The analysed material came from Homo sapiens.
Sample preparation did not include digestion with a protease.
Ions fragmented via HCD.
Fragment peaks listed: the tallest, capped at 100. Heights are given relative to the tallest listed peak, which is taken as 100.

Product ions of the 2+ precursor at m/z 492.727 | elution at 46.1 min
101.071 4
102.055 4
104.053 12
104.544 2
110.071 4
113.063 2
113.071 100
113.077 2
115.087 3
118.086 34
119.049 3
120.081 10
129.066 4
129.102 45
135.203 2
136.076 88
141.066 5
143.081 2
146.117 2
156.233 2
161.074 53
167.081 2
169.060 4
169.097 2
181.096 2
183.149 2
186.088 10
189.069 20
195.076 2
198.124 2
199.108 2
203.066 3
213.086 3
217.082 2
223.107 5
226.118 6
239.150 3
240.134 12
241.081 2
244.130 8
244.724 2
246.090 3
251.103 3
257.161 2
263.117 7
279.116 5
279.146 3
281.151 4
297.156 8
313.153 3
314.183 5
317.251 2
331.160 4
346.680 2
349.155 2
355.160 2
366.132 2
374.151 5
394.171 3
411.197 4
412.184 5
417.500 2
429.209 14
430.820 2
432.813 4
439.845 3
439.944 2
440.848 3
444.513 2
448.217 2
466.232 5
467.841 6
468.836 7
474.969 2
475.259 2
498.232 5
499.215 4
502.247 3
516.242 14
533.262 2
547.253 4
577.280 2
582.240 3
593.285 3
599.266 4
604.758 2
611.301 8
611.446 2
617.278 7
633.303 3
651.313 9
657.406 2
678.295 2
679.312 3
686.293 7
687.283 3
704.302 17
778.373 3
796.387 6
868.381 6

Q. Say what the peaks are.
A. 118.086 [y1 +V]; 281.151 [y2 +Y]; 611.301 [y5 +KDS]; 796.387 [y7 +GQ]; 189.069 [b2 +GM]; 246.090 [b3 +G]; 374.151 [b4 +Q]; 502.247 [b5 +K]; 617.278 [b6 +D]; 704.302 [b7 +S]; 593.285 [y5-H2O]; 778.373 [y7-H2O]; 599.266 [b6-H2O]; 686.293 [b7-H2O]; 687.283 [b7-NH3]; 161.074 [a2]; 313.153 [int(KDS-H2O)]; 314.183 [int(GQK)]; 331.160 [int(KDS)]; 366.132 [int(DSY)]; 429.209 [int(GQKD)]; 101.071 [Q immonium]; 104.053 [M immonium]; 136.076 [Y immonium]

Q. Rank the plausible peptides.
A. GMGQKDSYV
Assignment confidence: near certain

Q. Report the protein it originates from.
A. Actin, cytoplasmic 2 (ACTG1, P63261), residues 46 to 54; number of other genes with the same peptide: 5.

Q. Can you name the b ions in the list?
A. b2, b3, b4, b5, b6 and b7.